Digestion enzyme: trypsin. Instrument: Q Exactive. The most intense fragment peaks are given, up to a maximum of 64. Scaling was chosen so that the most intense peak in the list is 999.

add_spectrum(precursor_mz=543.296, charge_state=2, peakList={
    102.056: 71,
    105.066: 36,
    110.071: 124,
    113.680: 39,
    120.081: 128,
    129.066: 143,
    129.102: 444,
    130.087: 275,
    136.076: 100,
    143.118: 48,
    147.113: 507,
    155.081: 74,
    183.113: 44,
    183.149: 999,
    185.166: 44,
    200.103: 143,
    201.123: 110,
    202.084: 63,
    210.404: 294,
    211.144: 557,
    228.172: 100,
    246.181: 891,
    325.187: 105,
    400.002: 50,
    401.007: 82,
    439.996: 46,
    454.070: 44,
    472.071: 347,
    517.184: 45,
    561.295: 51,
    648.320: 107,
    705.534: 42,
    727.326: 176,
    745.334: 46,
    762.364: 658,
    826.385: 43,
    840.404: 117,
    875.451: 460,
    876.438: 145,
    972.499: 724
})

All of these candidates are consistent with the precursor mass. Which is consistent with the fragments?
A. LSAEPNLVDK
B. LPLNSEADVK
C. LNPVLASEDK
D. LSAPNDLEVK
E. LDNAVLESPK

B; LPLNSEADVK. A count of matched b and y ions gives 3 for A, 8 for B, 3 for C, 5 for D and 2 for E.

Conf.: confident
Assignments: 102.056 -> imm(E), 129.102 -> y1-H2O, 130.087 -> y1-NH3, 147.113 -> y1, 183.149 -> a2, 202.084 -> internal NS, 211.144 -> b2, 228.172 -> y2-H2O, 246.181 -> y2, 325.187 -> internal PLN, 648.320 -> y6, 745.334 -> y7-NH3, 762.364 -> y7, 840.404 -> b8, 875.451 -> y8, 972.499 -> y9